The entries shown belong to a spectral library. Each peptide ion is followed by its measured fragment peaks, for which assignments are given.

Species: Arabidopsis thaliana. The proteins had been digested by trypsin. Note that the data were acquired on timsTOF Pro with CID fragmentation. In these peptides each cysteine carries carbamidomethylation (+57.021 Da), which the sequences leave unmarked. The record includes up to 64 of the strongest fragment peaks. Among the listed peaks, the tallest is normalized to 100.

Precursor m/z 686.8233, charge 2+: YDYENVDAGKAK
{328.234, 9} "y3-H2O"
{331.090, 7}
{403.271, 8} "y4"
{441.794, 9}
{442.163, 7} "b3"
{442.175, 7}
{444.229, 6}
{474.315, 6} "y5"
{498.279, 12}
{498.742, 5}
{514.200, 7}
{517.271, 6}
{523.255, 5}
{530.274, 11}
{532.271, 11}
{538.779, 6} "y10-H2O^2+"
{542.303, 5}
{543.214, 5} "a4"
{544.233, 5}
{547.796, 8}
{548.280, 6}
{552.224, 6}
{554.272, 7}
{555.372, 5}
{571.203, 7} "b4"
{589.336, 53} "y6"
{596.797, 6}
{605.798, 7}
{606.877, 9}
{613.333, 7}
{629.326, 6}
{634.366, 7}
{634.879, 7}
{635.365, 14}
{641.333, 8}
{646.272, 8}
{647.820, 9}
{656.352, 5}
{656.890, 6}
{658.332, 7}
{668.229, 9} "b5-NH3"
{669.824, 14}
{679.326, 5}
{721.332, 5}
{739.303, 7}
{749.311, 5}
{765.419, 8}
{802.456, 27} "y8"
{824.308, 6}
{881.445, 5}
{900.425, 5}
{914.474, 7} "y9-NH3"
{931.504, 43} "y9"
{933.503, 8}
{975.437, 6}
{977.433, 7}
{1027.398, 8} "b9"
{1079.544, 7}
{1094.563, 14} "y10"
{1115.628, 6}
{1209.562, 12} "y11"
{1371.750, 33}
{1372.661, 100}
{1372.687, 50}
P(correct): 0.99